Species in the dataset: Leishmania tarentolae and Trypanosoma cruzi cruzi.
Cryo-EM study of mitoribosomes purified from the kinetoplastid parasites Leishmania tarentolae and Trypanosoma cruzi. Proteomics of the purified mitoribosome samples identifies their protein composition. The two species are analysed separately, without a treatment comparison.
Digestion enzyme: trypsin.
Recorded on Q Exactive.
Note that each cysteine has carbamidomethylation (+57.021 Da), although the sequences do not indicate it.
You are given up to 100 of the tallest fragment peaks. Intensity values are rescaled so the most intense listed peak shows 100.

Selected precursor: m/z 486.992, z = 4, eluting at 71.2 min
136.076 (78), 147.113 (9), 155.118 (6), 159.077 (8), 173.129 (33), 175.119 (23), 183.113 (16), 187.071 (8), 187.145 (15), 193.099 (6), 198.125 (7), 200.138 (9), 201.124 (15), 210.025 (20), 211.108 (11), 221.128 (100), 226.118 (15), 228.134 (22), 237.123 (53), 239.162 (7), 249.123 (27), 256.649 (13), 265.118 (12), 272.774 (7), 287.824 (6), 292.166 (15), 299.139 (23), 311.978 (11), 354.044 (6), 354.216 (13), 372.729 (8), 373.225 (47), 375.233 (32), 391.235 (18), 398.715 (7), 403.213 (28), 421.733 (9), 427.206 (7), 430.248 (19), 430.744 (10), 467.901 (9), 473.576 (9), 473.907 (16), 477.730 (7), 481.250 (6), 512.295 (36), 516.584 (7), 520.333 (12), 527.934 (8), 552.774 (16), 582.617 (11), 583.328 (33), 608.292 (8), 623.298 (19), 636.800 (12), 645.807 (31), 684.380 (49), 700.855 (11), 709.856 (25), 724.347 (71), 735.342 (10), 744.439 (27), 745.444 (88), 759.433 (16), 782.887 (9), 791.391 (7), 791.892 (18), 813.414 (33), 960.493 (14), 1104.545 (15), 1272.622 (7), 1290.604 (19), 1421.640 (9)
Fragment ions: 136.076 is imm Y | 173.129 is a2+ | 175.119 is y1+ | 183.113 is b2-H2O+ | 201.124 is b2+ | 256.649 is y4++ | 292.166 is y5++ | 375.233 is y3+ | 473.576 is y13+++ | 512.295 is y4+ | 527.934 is y14+++ | 552.774 is y10++ | 583.328 is y5+ | 608.292 is y11-H2O++ | 636.800 is y12-H2O++ | 645.807 is y12++ | 684.380 is y6+ | 700.855 is y13-H2O++ | 709.856 is y13++ | 782.887 is y14-NH3++ | 791.391 is y14++ | 813.414 is y7+ | 960.493 is y8+ | 1104.545 is y10+ | 1272.622 is y12-H2O+ | 1290.604 is y12+
Top candidate: VTYYKGEGSFETAHSIR [0.99]
Molecular formula: C87H129N23O28; Theoretical neutral mass: 1943.9377 Da; Intensity explained: 39%; Bonds covered: 12 of 16; Residues whose order the peaks leave open: V1-T2, G6-E7, G8-S9, S15-I16